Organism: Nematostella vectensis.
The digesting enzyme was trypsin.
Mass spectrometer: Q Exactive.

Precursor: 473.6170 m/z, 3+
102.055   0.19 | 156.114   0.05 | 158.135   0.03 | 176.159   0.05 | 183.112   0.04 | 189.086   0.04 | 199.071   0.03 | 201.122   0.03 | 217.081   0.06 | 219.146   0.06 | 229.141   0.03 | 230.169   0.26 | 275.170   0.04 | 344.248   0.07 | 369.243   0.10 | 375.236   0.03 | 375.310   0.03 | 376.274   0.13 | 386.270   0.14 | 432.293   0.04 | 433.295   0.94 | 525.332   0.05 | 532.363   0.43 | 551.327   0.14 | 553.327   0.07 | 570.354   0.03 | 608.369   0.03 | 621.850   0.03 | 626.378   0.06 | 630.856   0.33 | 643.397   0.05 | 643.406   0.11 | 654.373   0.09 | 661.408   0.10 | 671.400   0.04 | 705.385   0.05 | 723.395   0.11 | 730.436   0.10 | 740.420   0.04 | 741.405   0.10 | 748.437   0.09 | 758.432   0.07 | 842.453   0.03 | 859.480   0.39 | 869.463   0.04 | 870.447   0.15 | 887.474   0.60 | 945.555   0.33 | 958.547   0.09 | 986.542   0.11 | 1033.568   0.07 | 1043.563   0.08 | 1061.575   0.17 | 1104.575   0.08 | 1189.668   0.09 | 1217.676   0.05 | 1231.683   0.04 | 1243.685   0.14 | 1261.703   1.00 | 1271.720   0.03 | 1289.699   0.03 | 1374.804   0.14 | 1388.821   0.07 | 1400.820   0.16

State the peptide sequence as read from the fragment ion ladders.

The neutral mass calculated from the precursor m/z 473.6170 and charge 3+ is 1417.829 Da.

y series (read from the C-terminus; start 19.018, water plus a proton):
y1 376.274: +357.256 = K(+229.16)
y2 433.295: +57.021 = G
y3 532.363: +99.068 = V
y4 661.408: +129.045 = E
y5 748.437: +87.029 = S
y 1033.568: +285.131 = a mass that would fit E + R, or V + W
Gap between the last y ion and the whole peptide (MH+): 385.27 = R with the terminal +229.16

We read the b series from the N-terminus, starting from a proton (1.007):
b1 386.270: +385.263 = R with the terminal +229.16
b3 570.354: +184.084 = a mass that would fit P + S
b4 671.400: +101.046 = T
b5 758.432: +87.032 = S
b6 887.474: +129.042 = E
b7 986.542: +99.068 = V
b8 1043.563: +57.021 = G
The whole peptide (MH+ - H2O) lies 357.26 above the last b ion, matching K(+229.16)

The steps fix [+229.1629]-R[184.084 Da]TSEVGK[+229.1629], where a mass stands for residues that they leave open.

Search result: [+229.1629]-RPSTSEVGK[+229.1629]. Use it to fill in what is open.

PS accounts for the 184.084 gap (calc. 184.085).
Total: 1417.829 Da calculated, 1417.829 Da from the precursor.

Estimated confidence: 0.99
Fragment annotation:
- imm E, 102.055
- int. ST, 189.086
- int. SE-H2O, 199.071
- int. SE, 217.081
- intact tag, 230.169
- y1, 376.274
- b1, 386.270
- y2, 433.295
- y3, 532.363
- b3-NH3, 553.327
- b3, 570.354
- y4-H2O, 643.397
- a4, 643.406
- b4-NH3, 654.373
- y4, 661.408
- b4, 671.400
- a5, 730.436
- b5-H2O, 740.420
- b5-NH3, 741.405
- y5, 748.437
- b5, 758.432
- a6, 859.480
- b6-H2O, 869.463
- b6-NH3, 870.447
- b6, 887.474
- a7, 958.547
- b7, 986.542
- y8, 1033.568
- b8, 1043.563